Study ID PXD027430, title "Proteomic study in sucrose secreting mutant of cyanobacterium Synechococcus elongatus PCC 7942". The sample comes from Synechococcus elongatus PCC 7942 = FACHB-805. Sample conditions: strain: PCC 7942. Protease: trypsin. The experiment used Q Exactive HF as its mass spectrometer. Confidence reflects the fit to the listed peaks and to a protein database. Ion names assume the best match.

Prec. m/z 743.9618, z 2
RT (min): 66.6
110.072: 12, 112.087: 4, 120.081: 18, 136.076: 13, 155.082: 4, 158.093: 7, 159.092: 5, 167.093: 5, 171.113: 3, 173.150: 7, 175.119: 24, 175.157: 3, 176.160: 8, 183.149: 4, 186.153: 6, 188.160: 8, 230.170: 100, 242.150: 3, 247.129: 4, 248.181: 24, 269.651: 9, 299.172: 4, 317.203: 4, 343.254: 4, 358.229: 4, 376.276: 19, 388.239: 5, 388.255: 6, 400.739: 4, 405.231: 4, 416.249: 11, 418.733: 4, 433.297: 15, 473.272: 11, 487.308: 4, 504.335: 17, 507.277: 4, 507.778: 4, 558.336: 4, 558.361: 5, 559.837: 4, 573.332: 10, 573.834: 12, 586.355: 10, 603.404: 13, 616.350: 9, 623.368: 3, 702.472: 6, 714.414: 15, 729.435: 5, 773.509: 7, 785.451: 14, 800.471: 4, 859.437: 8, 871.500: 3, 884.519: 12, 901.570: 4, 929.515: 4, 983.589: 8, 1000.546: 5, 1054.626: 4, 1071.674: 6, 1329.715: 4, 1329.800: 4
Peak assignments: 376.276 = y1 +K[TMT6plex], 433.297 = y2 +G, 504.335 = y3 +A, 603.404 = y4 +V, 702.472 = y5 +V, 773.509 = y6 +A, 901.570 = y7 +Q, 1071.674 = y9 +GL, 416.249 = b1 +[TMT6plex]-W, 473.272 = b2 +G, 586.355 = b3 +L, 714.414 = b4 +Q, 785.451 = b5 +A, 884.519 = b6 +V, 983.589 = b7 +V, 1054.626 = b8 +A, 487.308 = y3-NH3, 388.255 = a1, 558.361 = a3, 299.172 = int GLQ, 159.092 = Imm-W, 230.170 = tag ion
Candidate sequences: {"[TMT6plex]-WGLQAVVAGK[TMT6plex]": "99%"}
Theoretical neutral mass: 1485.9073 Da; Precursor error: +1.2 ppm; Explained intensity: 51%; Backbone bonds with an ion: 9 of 9; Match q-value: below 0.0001; Source protein: Phosphoribosylformylglycinamidine synthase subunit PurL (purL, Q55041); Neutral mass: 1485.909 Da
Looks chimeric with: [TMT6plex]-SAVEIAEAALQR (2+, m/z 743.93): 175.119 = y1, 388.239 = b2, 558.336 = y5, 616.350 = b4, 729.435 = b5, 800.471 = b6, 871.500 = y8, 929.515 = b7, 1000.546 = b8